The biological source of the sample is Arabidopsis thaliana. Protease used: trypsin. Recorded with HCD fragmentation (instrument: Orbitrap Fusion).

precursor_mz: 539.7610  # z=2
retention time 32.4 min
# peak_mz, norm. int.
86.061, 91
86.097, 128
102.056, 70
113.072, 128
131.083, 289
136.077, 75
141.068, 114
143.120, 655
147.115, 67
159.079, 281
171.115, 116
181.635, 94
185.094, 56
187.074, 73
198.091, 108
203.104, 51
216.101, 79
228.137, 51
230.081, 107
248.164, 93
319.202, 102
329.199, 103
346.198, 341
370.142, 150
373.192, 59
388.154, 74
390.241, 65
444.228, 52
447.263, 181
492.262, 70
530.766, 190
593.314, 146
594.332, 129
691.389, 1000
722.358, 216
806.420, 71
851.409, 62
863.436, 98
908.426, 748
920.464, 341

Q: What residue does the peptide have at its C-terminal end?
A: That is lysine (K).

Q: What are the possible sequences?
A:
#1 GTGGDPFGAATK (0.99)

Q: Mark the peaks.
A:
- 147.115: y1
- 248.164: y2
- 319.202: y3
- 390.241: y4
- 447.263: y5
- 594.332: y6
- 691.389: y7
- 346.198: y7++
- 806.420: y8
- 863.436: y9
- 920.464: y10
- 159.079: b2
- 216.101: b3
- 388.154: b5
- 141.068: b2-H2O
- 198.091: b3-H2O
- 370.142: b5-H2O
- 131.083: a2
- 530.766: precursor-H2O++
- 230.081: internal GGD
- 373.192: internal PFGA
- 444.228: internal PFGAA